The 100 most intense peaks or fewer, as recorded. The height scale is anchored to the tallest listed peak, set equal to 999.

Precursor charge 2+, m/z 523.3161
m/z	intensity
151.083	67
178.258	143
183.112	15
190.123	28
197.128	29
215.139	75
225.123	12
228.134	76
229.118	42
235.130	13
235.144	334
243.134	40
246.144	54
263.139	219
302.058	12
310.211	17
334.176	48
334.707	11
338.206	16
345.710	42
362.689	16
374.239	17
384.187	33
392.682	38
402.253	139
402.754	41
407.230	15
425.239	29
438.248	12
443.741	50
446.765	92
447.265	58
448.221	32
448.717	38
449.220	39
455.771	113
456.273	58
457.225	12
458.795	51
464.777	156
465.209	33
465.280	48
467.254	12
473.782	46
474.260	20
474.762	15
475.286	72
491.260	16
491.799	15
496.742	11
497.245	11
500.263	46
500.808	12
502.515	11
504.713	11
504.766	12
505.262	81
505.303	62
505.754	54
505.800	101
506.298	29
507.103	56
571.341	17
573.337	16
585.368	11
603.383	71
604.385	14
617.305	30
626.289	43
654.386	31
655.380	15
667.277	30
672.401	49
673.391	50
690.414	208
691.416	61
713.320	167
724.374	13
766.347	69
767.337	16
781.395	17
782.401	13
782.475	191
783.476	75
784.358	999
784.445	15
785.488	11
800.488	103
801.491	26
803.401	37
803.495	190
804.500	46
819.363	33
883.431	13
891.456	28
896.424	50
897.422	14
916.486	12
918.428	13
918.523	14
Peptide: EIISKTKQV
Estimated confidence: secure
Other contenders: none
Molecular formula: C46H84N12O15 | Bonds covered: 8 of 8 | Protein: Kinesin light chain 1 (KLC1, Q07866) | Species: Homo sapiens | Neutral mass: 1044.618 Da | Order not fixed by the main ion series: none
Explained peaks: 215.139 (a2); 225.123 (b2-H2O); 228.134 (y2-H2O); 229.118 (y2-NH3); 243.134 (b2); 246.144 (y2); 338.206 (b3-H2O); 345.710 (y6++); 374.239 (y3); 402.253 (y7++); 402.754 (y7++ isotope); 425.239 (b4-H2O); 455.771 (b8-H2O++); 456.273 (b8-H2O++ isotope); 458.795 (y8++); 464.777 (b8++); 465.280 (b8++ isotope); 475.286 (y4); 571.341 (b5); 585.368 (y5-H2O); 603.383 (y5); 604.385 (y5 isotope); 654.386 (b6-H2O); 673.391 (y6-NH3); 690.414 (y6); 691.416 (y6 isotope); 782.475 (b7-H2O); 783.476 (b7-H2O isotope); 785.488 (y7-H2O); 800.488 (b7); 801.491 (b7 isotope); 803.495 (y7); 804.500 (y7 isotope)
Apparently also in the isolation window: YVASNQHEV, charge 2, m/z 523.75; its peaks: 263.139 (b2); 334.176 (b3); 384.187 (y3); 626.289 (y5); 713.320 (y6); 784.358 (y7); 883.431 (y8)

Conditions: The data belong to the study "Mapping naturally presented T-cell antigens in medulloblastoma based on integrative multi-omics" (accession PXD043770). Derived from Homo sapiens. The peptides were measured without protease digestion. Mass spectrometer: Orbitrap Fusion Lumos. Fragmentation method: CID.